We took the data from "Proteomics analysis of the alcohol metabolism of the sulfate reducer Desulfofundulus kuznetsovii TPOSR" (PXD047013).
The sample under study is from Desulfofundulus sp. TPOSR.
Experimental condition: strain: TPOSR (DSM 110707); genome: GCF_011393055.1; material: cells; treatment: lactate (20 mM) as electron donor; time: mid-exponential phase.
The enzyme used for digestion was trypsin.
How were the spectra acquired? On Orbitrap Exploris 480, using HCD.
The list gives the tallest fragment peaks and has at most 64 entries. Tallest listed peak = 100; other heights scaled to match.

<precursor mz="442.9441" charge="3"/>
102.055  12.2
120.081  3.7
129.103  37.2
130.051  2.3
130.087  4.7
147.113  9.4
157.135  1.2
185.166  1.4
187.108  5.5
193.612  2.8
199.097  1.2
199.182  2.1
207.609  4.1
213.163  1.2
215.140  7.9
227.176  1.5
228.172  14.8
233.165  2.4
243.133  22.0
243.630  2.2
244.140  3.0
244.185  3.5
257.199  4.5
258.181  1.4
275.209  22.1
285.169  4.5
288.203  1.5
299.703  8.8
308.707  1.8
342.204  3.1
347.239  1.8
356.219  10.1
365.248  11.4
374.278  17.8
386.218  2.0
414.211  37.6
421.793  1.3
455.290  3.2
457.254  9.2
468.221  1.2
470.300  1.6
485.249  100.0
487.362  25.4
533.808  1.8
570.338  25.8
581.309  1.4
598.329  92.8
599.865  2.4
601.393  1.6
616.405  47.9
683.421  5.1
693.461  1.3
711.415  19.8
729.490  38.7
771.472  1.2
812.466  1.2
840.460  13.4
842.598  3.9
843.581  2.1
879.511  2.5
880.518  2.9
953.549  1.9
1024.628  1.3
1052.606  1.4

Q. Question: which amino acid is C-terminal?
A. Lysine, i.e. K.

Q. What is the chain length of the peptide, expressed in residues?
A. A total of 11 residues.

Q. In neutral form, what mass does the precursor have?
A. Multiplying (m/z − 1.00728) by 3 gives a neutral mass of 1325.810 Da.

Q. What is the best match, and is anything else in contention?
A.
* RQEAILEIVKK (confidence 99%)

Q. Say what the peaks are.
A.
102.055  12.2 imm E
120.081  3.7 unknown
129.103  37.2 y(1)-H2O
130.051  2.3 unknown
130.087  4.7 y(1)-NH3
147.113  9.4 y(1)
157.135  1.2 unknown
185.166  1.4 internal-IV-CO
187.108  5.5 unknown
193.612  2.8 unknown
199.097  1.2 b(3)-NH3²⁺
199.182  2.1 internal-IL-CO
207.609  4.1 b(3)²⁺
213.163  1.2 internal-IV
215.140  7.9 internal-LE-CO
227.176  1.5 internal-IL
228.172  14.8 internal-VK
233.165  2.4 unknown
243.133  22.0 internal-LE
243.630  2.2 unknown
244.140  3.0 unknown
244.185  3.5 y(4)²⁺
257.199  4.5 y(2)-H2O
258.181  1.4 y(2)-NH3
275.209  22.1 y(2)
285.169  4.5 b(2)
288.203  1.5 unknown
299.703  8.8 y(5)-H2O²⁺
308.707  1.8 y(5)²⁺
342.204  3.1 internal-EIV
347.239  1.8 unknown
356.219  10.1 internal-ILE
365.248  11.4 y(6)²⁺
374.278  17.8 y(3)
386.218  2.0 a(3)
414.211  37.6 b(3)
421.793  1.3 y(7)²⁺
455.290  3.2 internal-LEIV
457.254  9.2 a(4)
468.221  1.2 b(4)-NH3
470.300  1.6 internal-EIVK
485.249  100.0 b(4)
487.362  25.4 y(4)
533.808  1.8 unknown
570.338  25.8 a(5)
581.309  1.4 b(5)-NH3
598.329  92.8 b(5)
599.865  2.4 unknown
601.393  1.6 unknown
616.405  47.9 y(5)
683.421  5.1 a(6)
693.461  1.3 unknown
711.415  19.8 b(6)
729.490  38.7 y(6)
771.472  1.2 unknown
812.466  1.2 a(7)
840.460  13.4 b(7)
842.598  3.9 unknown
843.581  2.1 unknown
879.511  2.5 unknown
880.518  2.9 unknown
953.549  1.9 b(8)
1024.628  1.3 unknown
1052.606  1.4 b(9)